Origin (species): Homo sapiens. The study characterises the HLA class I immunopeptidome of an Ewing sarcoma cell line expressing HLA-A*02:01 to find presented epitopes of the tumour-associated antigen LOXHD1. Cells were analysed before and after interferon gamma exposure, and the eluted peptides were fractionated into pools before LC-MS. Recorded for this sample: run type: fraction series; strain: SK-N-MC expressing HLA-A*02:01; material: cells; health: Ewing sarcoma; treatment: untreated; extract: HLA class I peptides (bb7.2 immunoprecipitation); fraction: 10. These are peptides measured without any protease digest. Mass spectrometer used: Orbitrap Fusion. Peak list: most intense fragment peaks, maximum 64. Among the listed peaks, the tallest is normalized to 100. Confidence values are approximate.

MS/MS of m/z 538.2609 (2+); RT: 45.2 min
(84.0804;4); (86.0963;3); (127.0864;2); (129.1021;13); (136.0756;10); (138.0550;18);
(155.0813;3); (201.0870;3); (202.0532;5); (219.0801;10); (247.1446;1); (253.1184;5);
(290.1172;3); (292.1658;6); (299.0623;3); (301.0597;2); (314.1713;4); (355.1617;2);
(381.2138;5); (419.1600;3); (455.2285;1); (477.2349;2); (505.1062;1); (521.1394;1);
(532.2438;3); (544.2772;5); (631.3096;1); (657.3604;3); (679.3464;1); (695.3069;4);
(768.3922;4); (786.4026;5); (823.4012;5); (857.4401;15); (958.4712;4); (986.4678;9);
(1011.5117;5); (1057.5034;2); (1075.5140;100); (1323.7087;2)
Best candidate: AM(ox)AEIYKYA - 0.99
Modifications: oxidation on M2; Chemical formula: C49H74N10O15S; Calculated mass: 1074.5056 Da; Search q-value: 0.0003; Source protein: Plexin-D1 (PLXND1, Q9Y4D7); Observed mass: 1074.507 Da; Stretches of unproven order: A1-M2
What each peak is: 1075.5140 precursor+; 857.4401 y_7+; 136.0756 Y immonium; 219.0801 b_2+; 986.4678 b_8+; 544.2772 y_4+; 381.2138 y_3+; 253.1184 y_2+; 823.4012 b_7+; 786.4026 y_6+; 768.3922 y_6-H2O+; 84.0804 K-NH3 immonium; 958.4712 a_8+; 314.1713 internal AEI; 695.3069 b_6+; 532.2438 b_5+; 155.0813 b_2-CH4SO+; 657.3604 y_5+; 290.1172 b_3+; 419.1600 b_4+; 86.0963 L/I immonium; 355.1617 b_4-CH4SO+; 477.2349 internal AEIY; 631.3096 b_6-CH4SO+; 455.2285 internal YKY